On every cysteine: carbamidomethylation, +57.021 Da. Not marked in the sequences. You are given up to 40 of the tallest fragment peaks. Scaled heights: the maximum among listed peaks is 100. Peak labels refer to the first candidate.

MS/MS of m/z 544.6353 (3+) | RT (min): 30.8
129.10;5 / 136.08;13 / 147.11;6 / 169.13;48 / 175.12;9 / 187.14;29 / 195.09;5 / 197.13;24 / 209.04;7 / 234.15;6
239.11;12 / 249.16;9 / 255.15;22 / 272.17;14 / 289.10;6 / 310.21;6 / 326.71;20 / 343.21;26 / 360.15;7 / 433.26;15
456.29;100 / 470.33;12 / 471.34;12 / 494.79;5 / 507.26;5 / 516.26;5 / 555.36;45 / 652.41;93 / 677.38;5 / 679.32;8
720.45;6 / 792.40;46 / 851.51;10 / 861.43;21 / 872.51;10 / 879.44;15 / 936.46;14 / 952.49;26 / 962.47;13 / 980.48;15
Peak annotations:
y_1: 175.12
y_2: 272.17
y_3: 343.21
y_4: 456.29
y_5: 555.36
y_6: 652.41
y_6++: 326.71
b_3: 433.26
b_5: 677.38
b_6: 792.40
b_7: 879.44
b_8: 980.48
y_2-NH3: 255.15
b_7-H2O: 861.43
b_8-H2O: 962.47
a_2: 249.16
a_8: 952.49
int. PV-CO: 169.13
int. PV: 197.13
int. PVI: 310.21
int. PFD: 360.15
int. RPFD: 516.26
immonium Y: 136.08
First choice: LYRPFDSTPVIAPR
Confidence: 0.99
Formula: C76H118N20O20 | Precursor error: +0.6 ppm | Share of listed intensity explained: 79% | Backbone bonds with an ion: 10 of 13 | Neutral mass: 1630.884 Da

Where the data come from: The sample under study is from Trichuris suis. Digested with trypsin. Instrument = Q Exactive.